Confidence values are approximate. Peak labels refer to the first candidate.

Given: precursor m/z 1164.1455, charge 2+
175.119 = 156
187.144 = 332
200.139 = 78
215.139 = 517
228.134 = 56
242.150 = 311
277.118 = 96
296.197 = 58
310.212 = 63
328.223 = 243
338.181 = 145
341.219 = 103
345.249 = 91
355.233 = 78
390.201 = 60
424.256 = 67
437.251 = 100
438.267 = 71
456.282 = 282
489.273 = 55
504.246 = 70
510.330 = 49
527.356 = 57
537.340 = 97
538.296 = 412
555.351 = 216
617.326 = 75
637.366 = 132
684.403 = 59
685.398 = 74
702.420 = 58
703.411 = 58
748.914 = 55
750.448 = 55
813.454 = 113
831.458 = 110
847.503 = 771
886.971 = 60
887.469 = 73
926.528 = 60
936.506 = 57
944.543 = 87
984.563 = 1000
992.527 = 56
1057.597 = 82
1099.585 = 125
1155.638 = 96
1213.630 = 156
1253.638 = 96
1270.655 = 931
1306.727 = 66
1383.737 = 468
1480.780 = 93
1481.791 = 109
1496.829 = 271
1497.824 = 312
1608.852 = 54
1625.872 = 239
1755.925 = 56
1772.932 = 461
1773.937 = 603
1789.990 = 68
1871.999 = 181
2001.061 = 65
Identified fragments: {"y1 +R": 175.12, "y2 +Y": 338.18, "y3 +V": 437.25, "y4 +T": 538.30, "y5 +V": 637.37, "y6 +L": 750.45, "y7 +P": 847.50, "y8 +H": 984.56, "y9 +D": 1099.59, "y10 +N": 1213.63, "y11 +G": 1270.66, "y12 +L": 1383.74, "y13 +L": 1496.83, "y13 2+": 748.91, "y14 +E": 1625.87, "y15 +F": 1772.93, "y15 2+": 886.97, "y16 +V": 1872.00, "y16 2+": 936.51, "b2 +TL": 215.14, "b3 +L": 328.22, "b4 +Q": 456.28, "b5 +V": 555.35, "b6 +F": 702.42, "b7 +E": 831.46, "b8 +L": 944.54, "b13": 1480.78, "b16 +PLV": 1789.99, "y11-NH3": 1253.64, "y14-NH3": 1608.85, "b3-H2O": 310.21, "b4-H2O": 438.27, "b5-H2O": 537.34, "b6-H2O": 684.40, "b6-NH3": 685.40, "b7-H2O": 813.45, "b8-H2O": 926.53, "a2": 187.14, "a5": 527.36, "precursor-NH3 2+": 1155.64, "int QV-CO": 200.14, "int QV": 228.13, "int LQ": 242.15, "int FE": 277.12, "int LQV": 341.22, "int LLQ": 355.23, "int FEL": 390.20, "int VFEL": 489.27, "int QVFE": 504.25, "int PLVTV": 510.33, "y15 2+ 13C": 887.47, "b13 13C": 1481.79, "y13 13C": 1497.82, "y15 13C": 1773.94}
Potential peptides:
* TLLQVFELLGNDHPLVTVYR, 0.99
Monoisotopic mass: 2326.2685 Da
Intensity explained: 94%
Bond coverage: 18 of 19
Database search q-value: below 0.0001
Neutral mass: 2326.276 Da

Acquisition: Peptides were produced with trypsin as the protease. What were the spectra measured on? Q Exactive.